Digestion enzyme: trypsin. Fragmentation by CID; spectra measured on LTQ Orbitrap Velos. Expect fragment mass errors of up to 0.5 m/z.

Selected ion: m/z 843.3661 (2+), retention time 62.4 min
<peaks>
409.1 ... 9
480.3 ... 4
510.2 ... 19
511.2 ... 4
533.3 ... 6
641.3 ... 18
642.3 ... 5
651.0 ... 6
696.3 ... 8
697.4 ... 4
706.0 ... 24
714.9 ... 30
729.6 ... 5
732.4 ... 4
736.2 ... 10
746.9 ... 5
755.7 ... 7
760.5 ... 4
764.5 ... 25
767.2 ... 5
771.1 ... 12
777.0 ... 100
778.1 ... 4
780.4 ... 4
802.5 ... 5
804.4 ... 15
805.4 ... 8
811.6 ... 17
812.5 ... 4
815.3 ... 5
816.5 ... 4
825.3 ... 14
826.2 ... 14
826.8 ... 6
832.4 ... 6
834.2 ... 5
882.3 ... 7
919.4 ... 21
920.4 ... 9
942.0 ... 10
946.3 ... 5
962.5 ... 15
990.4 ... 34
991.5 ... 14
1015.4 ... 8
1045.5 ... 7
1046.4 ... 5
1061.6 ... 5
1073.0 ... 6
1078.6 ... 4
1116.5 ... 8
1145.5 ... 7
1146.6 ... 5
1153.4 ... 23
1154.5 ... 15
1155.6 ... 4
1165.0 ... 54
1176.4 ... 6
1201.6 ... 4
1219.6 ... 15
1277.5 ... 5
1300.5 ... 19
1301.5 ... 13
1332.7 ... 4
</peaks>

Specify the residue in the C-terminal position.
R, arginine.

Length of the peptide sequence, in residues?
Residues: 14.

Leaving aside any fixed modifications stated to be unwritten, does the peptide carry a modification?
Yes. Mods: oxidation on M5.

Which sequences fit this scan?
{"SAVQM[+15.9949]YADYMTSFR": "99%"}

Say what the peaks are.
- 409.1: y3
- 510.2: y4
- 511.2: y4 13C
- 533.3: b5
- 641.3: y5
- 642.3: y5 13C
- 696.3: b6
- 697.4: b6 13C
- 706.0: y11-H2O(2+)
- 714.9: y11(2+)
- 764.5: y12(2+)
- 767.2: b7
- 804.4: y6
- 805.4: y6 13C
- 882.3: b8
- 919.4: y7
- 920.4: y7 13C
- 990.4: y8
- 991.5: y8 13C
- 1045.5: b9
- 1046.4: b9 13C
- 1153.4: y9
- 1154.5: y9 13C
- 1176.4: b10
- 1277.5: b11
- 1300.5: y10
- 1301.5: y10 13C

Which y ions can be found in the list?
y3, y4, y5, y6, y7, y8, y9, y10, y11 and y12.

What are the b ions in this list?
b5, b6, b7, b8, b9, b10 and b11.

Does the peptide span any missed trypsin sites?
There are none.